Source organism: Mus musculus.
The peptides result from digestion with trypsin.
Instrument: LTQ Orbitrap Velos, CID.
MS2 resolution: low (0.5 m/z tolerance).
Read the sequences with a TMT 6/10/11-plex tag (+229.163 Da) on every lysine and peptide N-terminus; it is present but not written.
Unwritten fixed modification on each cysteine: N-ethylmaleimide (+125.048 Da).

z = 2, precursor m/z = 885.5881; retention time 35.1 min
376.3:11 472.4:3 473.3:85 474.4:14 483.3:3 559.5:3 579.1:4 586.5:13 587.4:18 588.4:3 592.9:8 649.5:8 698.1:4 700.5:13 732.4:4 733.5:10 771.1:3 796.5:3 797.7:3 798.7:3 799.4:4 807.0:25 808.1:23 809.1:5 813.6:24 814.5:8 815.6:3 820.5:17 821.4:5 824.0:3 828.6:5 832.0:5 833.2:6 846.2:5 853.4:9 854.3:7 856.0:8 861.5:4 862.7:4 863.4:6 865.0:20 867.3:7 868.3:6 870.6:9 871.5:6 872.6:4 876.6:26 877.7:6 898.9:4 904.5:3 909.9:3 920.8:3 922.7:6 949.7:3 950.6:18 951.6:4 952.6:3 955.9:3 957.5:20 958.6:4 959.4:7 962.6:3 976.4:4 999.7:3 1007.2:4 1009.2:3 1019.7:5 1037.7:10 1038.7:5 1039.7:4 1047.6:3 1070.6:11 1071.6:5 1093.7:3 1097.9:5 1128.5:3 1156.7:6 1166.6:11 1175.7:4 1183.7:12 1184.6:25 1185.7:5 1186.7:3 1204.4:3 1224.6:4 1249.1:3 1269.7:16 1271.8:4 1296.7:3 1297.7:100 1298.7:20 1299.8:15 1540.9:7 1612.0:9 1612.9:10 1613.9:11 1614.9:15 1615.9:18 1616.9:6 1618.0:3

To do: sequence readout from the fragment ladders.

Neutral precursor mass: 1769.162 Da, from m/z 885.5881 at charge 2+.

With water plus a proton (19.018) as the starting point, the y ladder from the C-terminus reads:
y1 376.3: +357.3 = K(+229.16)
y2 473.3: +97.0 = P
y3 586.5: +113.2 = L/I
y4 733.5: +147.0 = F
y5 820.5: +87.0 = S
y6 957.5: +137.0 = H
y7 1070.6: +113.1 = L/I
y8 1183.7: +113.1 = L/I
Step from the final y ion to the whole peptide (MH+): 586.5 = K(+229.16) with the terminal +229.16

Take a proton (1.007) as the start and read the b series from the N-terminus:
b1 587.4: +586.4 = K(+229.16) with the terminal +229.16
b2 700.5: +113.1 = L/I
b3 813.6: +113.1 = L/I
b4 950.6: +137.0 = H
b5 1037.7: +87.1 = S
b6 1184.6: +146.9 = F
b7 1297.7: +113.1 = L/I
Remainder from the last b ion to MH+ minus water: 454.5 = a gap (could be K(+229.16) + P, in either order)

The peptide assignment is KLLHSFLPK, for which the calculated mass is 1769.154 Da. Caveat: nothing in these steps tells L from I.

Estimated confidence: 0.99
Annotation: {"1297.7": "b7", "473.3": "y2", "876.6": "parent-H2O^2+", "1184.6": "b6", "813.6": "b3", "957.5": "y6", "1298.7": "b7 isotope", "950.6": "b4", "587.4": "b1", "820.5": "y5", "474.4": "y2 isotope", "586.5": "y3", "700.5": "b2", "1183.7": "y8", "1070.6": "y7", "1166.6": "b6-H2O or y8-NH3", "376.3": "y1", "1037.7": "b5", "733.5": "y4", "649.5": "b7^2+", "814.5": "b3 isotope", "1156.7": "a6", "922.7": "a4", "821.4": "y5 isotope", "1071.6": "y7 isotope", "1019.7": "b5-H2O", "1038.7": "b5 isotope", "1185.7": "b6 isotope", "958.6": "y6 isotope", "951.6": "b4 isotope", "796.5": "b3-NH3", "588.4": "b1 isotope", "559.5": "a1"}